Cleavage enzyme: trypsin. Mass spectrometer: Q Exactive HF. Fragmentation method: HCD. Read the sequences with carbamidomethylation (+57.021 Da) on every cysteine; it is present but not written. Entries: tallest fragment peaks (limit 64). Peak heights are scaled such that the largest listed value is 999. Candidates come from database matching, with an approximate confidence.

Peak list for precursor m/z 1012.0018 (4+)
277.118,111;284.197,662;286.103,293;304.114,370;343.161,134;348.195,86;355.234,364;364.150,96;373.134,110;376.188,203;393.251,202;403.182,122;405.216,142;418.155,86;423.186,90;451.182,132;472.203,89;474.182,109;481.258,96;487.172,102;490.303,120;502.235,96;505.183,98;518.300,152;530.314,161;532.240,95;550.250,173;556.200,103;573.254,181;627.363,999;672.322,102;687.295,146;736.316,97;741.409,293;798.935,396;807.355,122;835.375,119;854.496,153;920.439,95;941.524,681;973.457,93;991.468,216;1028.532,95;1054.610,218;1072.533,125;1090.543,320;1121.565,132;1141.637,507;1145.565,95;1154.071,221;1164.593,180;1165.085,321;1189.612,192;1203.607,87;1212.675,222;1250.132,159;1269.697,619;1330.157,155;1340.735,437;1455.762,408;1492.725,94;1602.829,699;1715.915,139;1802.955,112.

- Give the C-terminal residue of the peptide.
  Lysine (K)

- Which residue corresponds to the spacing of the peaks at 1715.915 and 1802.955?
  Gap 87.040: serine (S), residue mass 87.032.

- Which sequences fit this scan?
  GILAYTEDQVVSTDFVSDTNSSIFDAGASISLNPHFVK
Reliability: confident, 99%

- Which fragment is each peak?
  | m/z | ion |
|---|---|
| 393.25 | y3 |
| 530.31 | y4 |
| 627.36 | y5 |
| 741.41 | y6 |
| 854.50 | y7 |
| 941.52 | y8 |
| 1054.61 | y9 |
| 1141.64 | y10 |
| 1212.68 | y11 |
| 1269.70 | y12 |
| 1340.74 | y13 |
| 1455.76 | y14 |
| 1602.83 | y15 |
| 1715.92 | y16 |
| 1802.96 | y17 |
| 1154.07 | y22 2+ |
| 1203.61 | y23 2+ |
| 284.20 | b3 |
| 355.23 | b4 |
| 518.30 | b5 |
| 991.47 | b9 |
| 1090.54 | b10 |
| 1189.61 | b11 |
| 1492.73 | b14 |
| 1145.57 | y22-NH3 2+ |
| 973.46 | b9-H2O |
| 1072.53 | b10-H2O |
| 490.30 | a5 |
| 286.10 | int(STD-H2O) |
| 304.11 | int(STD) |
| 343.16 | int(DQV) |
| 348.20 | int(LAY) |
| 364.15 | int(TDF) |
| 373.13 | int(EDQ) |
| 376.19 | int(IFD) |
| 403.18 | int(VSTD) |
| 418.16 | int(SDTN) |
| 451.18 | int(STDF) |
| 472.20 | int(EDQV) |
| 474.18 | int(TEDQ) |
| 481.26 | int(PHFV) |